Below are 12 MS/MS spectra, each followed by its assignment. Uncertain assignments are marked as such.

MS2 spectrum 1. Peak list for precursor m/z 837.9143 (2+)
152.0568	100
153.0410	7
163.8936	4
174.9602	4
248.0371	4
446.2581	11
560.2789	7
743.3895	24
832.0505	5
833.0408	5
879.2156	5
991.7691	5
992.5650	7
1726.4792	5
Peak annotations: 446.2581: y4, 743.3895: y7 +PAE
Candidate sequences:
* ELAEQFDVPAEPTTK - low, 60%
Neutral mass: 1673.814 Da

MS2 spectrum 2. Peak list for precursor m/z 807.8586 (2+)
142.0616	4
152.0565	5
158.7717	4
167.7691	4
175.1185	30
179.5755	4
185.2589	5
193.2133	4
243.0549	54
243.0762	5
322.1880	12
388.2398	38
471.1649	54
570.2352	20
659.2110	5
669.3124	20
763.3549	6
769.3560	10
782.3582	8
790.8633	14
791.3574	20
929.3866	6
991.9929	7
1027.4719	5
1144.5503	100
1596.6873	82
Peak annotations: 175.1185: y1 +R, 1144.5503: y10, 471.1649: b4
Candidate sequences:
* SMHDTANANPTHYR - low, 60%
Neutral mass: 1613.703 Da

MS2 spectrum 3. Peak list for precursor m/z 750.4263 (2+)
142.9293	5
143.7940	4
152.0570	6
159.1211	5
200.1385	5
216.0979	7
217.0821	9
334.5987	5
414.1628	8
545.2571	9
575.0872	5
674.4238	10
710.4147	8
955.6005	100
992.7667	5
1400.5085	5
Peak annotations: 674.4238: y6, 955.6005: y9 +PIA, 217.0821: b2 +SE, 545.2571: b5 +TNI, 414.1628: b4-H2O, 216.0979: int(TN)
Candidate sequences:
* SETNIPIAPFAIVK - low, 60%
Neutral mass: 1498.838 Da

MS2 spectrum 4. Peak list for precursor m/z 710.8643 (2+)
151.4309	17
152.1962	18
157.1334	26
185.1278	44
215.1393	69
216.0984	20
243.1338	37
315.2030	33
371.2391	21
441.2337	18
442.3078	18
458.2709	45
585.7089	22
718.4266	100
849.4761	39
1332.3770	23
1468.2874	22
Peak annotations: 371.2391: y3 +PVR, 458.2709: y4 +S, 718.4266: y6 +FI, 849.4761: y7 +M, 243.1338: b2 +LE, 215.1393: a2, 216.0984: int(NT)
Candidate sequences:
* LENTNMFISPVR - fairly high, 90%
PTMs: none
Formula: C62H101N17O19S
Protein: RRM domain-containing protein (rbm-28, O62325)
Residues: 401-412
Neutral mass: 1419.714 Da

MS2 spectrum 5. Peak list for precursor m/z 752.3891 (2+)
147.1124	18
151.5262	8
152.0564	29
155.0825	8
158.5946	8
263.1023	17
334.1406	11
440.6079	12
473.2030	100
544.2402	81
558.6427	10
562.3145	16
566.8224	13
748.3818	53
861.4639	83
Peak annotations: 147.1124: y1 +K, 562.3145: y5, 748.3818: y7 +GE, 861.4639: y8 +L, 473.2030: b4, 544.2402: b5 +A, 263.1023: int(FD), 334.1406: int(FDA)
Candidate sequences:
* [-17.0265]-QVFDAVLGESSLQK - fairly high, 90%
PTMs: cyclisation to pyroglutamate on the N-terminus
Formula: C67H106N16O23
Protein: MICOS complex subunit MIC60-1 (immt-1, Q22505)
Residues: 80-93
Neutral mass: 1502.764 Da

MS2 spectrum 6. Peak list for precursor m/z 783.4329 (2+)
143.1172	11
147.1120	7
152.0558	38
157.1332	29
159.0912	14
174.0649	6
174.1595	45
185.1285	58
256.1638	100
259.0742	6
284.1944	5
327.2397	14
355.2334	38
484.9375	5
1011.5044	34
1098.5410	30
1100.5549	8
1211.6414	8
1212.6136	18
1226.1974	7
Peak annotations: 147.1120: y1 +K, 1011.5044: y8, 1098.5410: y9 +S, 1211.6414: y10 +I, 185.1285: b2 +AI, 256.1638: b3 +A, 355.2334: b4 +V, 157.1332: a2, 327.2397: a4, 284.1944: int(IAV)
Candidate sequences:
* AIAVISPYYAQIEK - fairly high, 90%
PTMs: none
Formula: C74H116N16O21
Protein: Helicase ATP-binding domain-containing protein (CELE_Y106G6D.5, A0A0K2WNK1)
Residues: 554-567
Neutral mass: 1564.851 Da

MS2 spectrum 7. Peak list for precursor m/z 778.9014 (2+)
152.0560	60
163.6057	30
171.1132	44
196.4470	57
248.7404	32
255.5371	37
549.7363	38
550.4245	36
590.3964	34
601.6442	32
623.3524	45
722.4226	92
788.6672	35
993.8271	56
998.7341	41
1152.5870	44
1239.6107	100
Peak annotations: 623.3524: y5, 722.4226: y6 +V, 1152.5870: y10, 1239.6107: y11 +S, 171.1132: b2 +LG
Candidate sequences:
* LGFSSDDIVSTLFR - fairly high, 90%
PTMs: none
Formula: C70H109N17O23
Protein: Replication factor C subunit 2 (rfc-2, O44175)
Residues: 262-275
Neutral mass: 1555.788 Da

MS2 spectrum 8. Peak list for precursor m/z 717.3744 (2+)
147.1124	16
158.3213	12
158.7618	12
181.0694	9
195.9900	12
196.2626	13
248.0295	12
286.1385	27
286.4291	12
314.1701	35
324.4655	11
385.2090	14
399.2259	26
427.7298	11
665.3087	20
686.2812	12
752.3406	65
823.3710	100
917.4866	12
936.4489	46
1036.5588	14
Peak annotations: 665.3087: y7, 752.3406: y8 +S, 823.3710: y9 +A, 936.4489: y10 +L, 314.1701: b3 +VDV, 385.2090: b4 +A, 286.1385: int(DVA), 399.2259: int(DVAI)
Candidate sequences:
* VDVAILASGMSASGR - fairly high, 90%
PTMs: none
Formula: C59H104N18O21S
Protein: DNA replication licensing factor mcm-4 (mcm-4, Q95XQ8)
Residues: 741-755
Neutral mass: 1432.734 Da

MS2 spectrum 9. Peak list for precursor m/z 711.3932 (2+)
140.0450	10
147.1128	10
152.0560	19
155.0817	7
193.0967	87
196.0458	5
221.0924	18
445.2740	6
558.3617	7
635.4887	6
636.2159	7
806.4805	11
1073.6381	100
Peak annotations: 147.1128: y1 +K, 445.2740: y4 +AVQ, 558.3617: y5 +I, 806.4805: y7 +TF, 1073.6381: y10 +PGI, 221.0924: b2 +GY, 193.0967: a2, 155.0817: int(PG)
Candidate sequences:
* GYQPGITFIAVQK - high, 99%
PTMs: none
Formula: C67H104N16O18
Neutral mass: 1420.772 Da

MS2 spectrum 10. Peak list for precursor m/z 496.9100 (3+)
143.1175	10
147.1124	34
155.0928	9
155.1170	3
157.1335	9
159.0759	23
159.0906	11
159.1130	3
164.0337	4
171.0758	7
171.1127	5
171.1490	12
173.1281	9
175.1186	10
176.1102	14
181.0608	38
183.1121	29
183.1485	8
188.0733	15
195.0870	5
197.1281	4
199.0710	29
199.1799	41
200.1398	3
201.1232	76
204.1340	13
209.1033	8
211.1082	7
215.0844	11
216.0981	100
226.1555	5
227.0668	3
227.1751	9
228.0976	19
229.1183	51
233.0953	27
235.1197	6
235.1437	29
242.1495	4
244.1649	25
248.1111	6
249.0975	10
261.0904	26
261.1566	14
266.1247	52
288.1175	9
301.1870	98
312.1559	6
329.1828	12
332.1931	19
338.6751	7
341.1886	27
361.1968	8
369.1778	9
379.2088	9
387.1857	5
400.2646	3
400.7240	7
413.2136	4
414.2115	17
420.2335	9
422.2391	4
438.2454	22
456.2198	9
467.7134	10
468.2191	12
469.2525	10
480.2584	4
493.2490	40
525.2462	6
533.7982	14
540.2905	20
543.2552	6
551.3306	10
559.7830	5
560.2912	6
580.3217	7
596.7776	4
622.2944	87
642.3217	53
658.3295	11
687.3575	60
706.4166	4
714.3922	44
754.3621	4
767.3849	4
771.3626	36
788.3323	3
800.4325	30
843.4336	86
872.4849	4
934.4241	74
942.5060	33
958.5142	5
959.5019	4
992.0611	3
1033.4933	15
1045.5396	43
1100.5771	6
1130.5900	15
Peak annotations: 147.1124: y1 +K, 204.1340: y2 +G, 301.1870: y3 +P, 438.2454: y4 +H, 551.3306: y5 +L, 714.3922: y6 +Y, 843.4336: y7 +E, 942.5060: y8 +V, 1100.5771: y10 +SA, 420.2335: y4-H2O, 413.2136: y7-H2O++
Candidate sequences:
* GAMESAVEYLHPGK - high, 99%
PTMs: none
Formula: C65H101N17O21S
Protein: Nuclear pore complex protein Nup85 (npp-2, Q22078)
Residues: 142-155
Neutral mass: 1487.708 Da

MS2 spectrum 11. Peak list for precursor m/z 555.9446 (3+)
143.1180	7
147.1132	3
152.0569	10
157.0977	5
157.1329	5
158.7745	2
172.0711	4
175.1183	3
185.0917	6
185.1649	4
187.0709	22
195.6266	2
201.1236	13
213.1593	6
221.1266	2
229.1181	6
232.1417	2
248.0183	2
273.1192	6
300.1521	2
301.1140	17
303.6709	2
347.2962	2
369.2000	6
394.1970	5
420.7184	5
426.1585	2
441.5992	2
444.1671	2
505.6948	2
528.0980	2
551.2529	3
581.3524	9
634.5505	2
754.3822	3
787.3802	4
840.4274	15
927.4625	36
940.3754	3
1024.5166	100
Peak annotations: 175.1183: y1 +R, 232.1417: y2 +G, 369.2000: y3 +H, 581.3524: y5 +VI, 840.4274: y8 +SGD, 420.7184: y8++, 927.4625: y9 +S, 1024.5166: y10 +P, 172.0711: b3 +GGG, 301.1140: b4 +E, 273.1192: a4, 157.0977: int(PS-CO), 185.0917: int(PS), 185.1649: int(VI-CO), 187.0709: int(GE), 201.1236: int(ID-CO), 213.1593: int(VI), 229.1181: int(ID)
Candidate sequences:
* GGGEIDIPSSGDVIHGR - high, 99%
PTMs: none
Formula: C69H112N22O26
Protein: Rootletin-like coiled-coil domain-containing protein (lfi-1, A0A5E4LWV7)
Residues: 1097-1113
Neutral mass: 1664.812 Da

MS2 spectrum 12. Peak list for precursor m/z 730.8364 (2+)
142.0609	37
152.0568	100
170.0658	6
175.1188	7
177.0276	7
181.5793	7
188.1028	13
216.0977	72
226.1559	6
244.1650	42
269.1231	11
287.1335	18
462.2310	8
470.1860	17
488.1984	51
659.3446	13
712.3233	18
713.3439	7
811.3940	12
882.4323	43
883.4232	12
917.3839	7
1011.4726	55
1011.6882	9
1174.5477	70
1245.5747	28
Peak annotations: 175.1188: y1 +R, 462.2310: y4 +GTE, 712.3233: y6 +SY, 811.3940: y7 +V, 882.4323: y8 +A, 1011.4726: y9 +E, 1245.5747: y11 +AY, 216.0977: b2 +NT, 287.1335: b3 +A, 269.1231: b3-H2O, 188.1028: a2
Candidate sequences:
* NTAYEAVSYGTER - high, 99%
PTMs: none
Formula: C62H93N17O24
Protein: Perilipin-1 homolog (plin-1, A8WHP8)
Residues: 82-94
Neutral mass: 1459.658 Da

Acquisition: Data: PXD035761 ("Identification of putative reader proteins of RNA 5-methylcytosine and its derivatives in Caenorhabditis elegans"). In terms of species, the sample is from Caenorhabditis elegans. Protease for the digest: trypsin. The peptides were measured on Q Exactive. Fragment m/z values are singly charged equivalents where a charge could be assigned, and as recorded otherwise.